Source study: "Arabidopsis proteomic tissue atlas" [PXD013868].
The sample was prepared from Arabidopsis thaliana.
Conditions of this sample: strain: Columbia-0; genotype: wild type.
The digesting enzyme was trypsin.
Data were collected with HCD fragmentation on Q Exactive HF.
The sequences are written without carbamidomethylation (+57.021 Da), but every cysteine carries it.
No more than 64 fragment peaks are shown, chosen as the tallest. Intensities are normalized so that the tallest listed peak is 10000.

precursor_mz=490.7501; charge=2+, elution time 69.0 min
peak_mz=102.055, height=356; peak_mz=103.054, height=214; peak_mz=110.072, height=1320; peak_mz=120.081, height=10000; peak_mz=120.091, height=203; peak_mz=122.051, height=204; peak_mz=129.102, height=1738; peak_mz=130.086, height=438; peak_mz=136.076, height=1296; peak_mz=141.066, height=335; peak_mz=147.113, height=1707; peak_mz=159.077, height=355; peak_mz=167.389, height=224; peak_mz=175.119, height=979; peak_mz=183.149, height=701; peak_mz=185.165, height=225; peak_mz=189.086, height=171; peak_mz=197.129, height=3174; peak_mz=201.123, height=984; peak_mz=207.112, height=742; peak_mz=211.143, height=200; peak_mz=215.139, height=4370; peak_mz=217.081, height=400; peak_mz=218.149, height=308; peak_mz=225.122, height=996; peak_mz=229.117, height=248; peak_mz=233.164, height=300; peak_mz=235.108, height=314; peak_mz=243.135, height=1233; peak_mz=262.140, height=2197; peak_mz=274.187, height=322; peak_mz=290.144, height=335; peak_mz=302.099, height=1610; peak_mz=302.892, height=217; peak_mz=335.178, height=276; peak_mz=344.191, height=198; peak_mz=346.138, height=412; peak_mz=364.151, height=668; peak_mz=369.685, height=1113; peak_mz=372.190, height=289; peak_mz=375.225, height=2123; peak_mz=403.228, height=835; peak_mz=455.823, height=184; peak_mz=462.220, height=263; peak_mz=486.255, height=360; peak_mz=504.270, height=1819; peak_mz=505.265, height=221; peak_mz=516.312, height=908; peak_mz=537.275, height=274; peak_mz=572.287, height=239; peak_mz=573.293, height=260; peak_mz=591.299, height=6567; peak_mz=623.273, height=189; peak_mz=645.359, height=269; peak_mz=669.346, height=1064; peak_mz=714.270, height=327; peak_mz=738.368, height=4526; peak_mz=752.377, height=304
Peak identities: 147.113 is y1 +K, 262.140 is y2 +D, 375.225 is y3 +L, 504.270 is y4 +E, 591.299 is y5 +S, 738.368 is y6 +F, 369.685 is y6^2+, 243.135 is b2 +EL, 129.102 is y1-18, 130.086 is y1-17, 486.255 is y4-18, 573.293 is y5-18, 225.122 is b2-18, 372.190 is b3-18, 102.055 is a1, 215.139 is a2, 189.086 is int. SE-28, 201.123 is int. LD-28, 207.112 is int. FS-28, 217.081 is int. SE, 229.117 is int. LD, 235.108 is int. FS, 346.138 is int. FSE-18, 364.151 is int. FSE, 120.081 is immonium F
Matches:
1) ELFSELDK (confident)
Calculated monoisotopic mass: 979.4862 Da | Error: -0.6 ppm | Explained intensity: 71% | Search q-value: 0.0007 | Neutral mass: 979.486 Da | Residues the ladder does not order: E1-L2